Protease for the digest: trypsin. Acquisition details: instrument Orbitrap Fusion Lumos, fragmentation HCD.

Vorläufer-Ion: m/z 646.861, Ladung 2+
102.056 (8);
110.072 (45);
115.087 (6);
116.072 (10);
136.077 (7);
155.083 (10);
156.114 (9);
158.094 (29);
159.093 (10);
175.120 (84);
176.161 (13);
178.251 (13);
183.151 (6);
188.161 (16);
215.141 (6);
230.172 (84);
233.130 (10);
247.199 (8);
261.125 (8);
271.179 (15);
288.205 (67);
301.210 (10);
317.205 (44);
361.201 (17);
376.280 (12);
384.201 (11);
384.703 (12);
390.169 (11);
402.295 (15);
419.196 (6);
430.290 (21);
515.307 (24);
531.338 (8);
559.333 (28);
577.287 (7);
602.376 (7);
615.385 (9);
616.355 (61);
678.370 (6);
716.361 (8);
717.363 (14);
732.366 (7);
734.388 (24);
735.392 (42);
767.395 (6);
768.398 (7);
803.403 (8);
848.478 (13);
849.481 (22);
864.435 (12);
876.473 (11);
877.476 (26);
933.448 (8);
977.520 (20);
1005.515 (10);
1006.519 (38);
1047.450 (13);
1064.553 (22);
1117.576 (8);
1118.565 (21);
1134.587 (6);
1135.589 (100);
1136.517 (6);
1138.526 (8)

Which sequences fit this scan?
[+229.1629]-SIEGPYELR - 99%

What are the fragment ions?
175.120 y1; 288.205 y2; 734.388 y6; 317.205 b1; 430.290 b2; 559.333 b3; 616.355 b4; 876.473 b6; 1005.515 b7; 158.094 y1-NH3; 271.179 y2-NH3; 717.363 y6-NH3; 402.295 a2; 531.338 a3; 848.478 a6; 977.520 a7; 390.169 internal PYE; 102.056 imm(E); 136.077 imm(Y); 230.172 intact tag

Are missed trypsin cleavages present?
Missed sites: 0.

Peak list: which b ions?
b1, b2, b3, b4, b6 and b7.

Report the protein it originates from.
YlqD protein (Dhaf_0715, B8FVZ3), residues 104 to 112.

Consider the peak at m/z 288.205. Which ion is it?
Peak m/z 288.205 -> y2: the last 2 residues (LR), charge 1+.